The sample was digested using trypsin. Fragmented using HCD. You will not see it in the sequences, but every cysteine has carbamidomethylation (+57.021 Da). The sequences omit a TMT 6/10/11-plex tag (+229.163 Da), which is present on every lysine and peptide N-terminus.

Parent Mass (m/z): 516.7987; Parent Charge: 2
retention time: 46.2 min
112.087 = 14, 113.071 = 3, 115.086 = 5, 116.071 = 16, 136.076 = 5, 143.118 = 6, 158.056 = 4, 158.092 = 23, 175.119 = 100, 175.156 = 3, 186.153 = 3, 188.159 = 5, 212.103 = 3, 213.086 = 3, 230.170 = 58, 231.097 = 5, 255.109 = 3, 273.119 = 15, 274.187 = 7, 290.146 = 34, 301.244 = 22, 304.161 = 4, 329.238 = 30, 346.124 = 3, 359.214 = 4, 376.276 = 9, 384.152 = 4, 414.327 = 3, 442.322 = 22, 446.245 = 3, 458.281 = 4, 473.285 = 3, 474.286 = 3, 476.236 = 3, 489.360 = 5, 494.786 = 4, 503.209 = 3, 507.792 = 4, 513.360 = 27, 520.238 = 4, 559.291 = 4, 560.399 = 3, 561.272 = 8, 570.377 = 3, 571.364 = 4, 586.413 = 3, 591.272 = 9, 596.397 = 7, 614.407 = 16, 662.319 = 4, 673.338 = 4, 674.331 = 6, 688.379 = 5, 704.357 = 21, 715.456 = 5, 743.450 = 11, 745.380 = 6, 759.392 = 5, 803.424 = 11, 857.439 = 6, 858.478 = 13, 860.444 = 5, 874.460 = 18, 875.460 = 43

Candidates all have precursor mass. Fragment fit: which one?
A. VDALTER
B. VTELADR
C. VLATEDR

Pick C, VLATEDR. Match counts for b and y ions: 5 for A, 6 for B and 11 for C.

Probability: 98%
Marked peaks: 175.119 is y1, 290.146 is y2, 520.238 is y4, 591.272 is y5, 704.357 is y6, 329.238 is b1, 442.322 is b2, 513.360 is b3, 614.407 is b4, 743.450 is b5, 858.478 is b6, 158.092 is y1-NH3, 273.119 is y2-NH3, 503.209 is y4-NH3, 596.397 is b4-H2O, 301.244 is a1, 414.327 is a2, 586.413 is a4, 715.456 is a5, 507.792 is precursor-H2O++, 213.086 is internal TE-H2O, 231.097 is internal TE, 346.124 is internal TED, 112.087 is immonium R-NH3, 230.170 is intact tag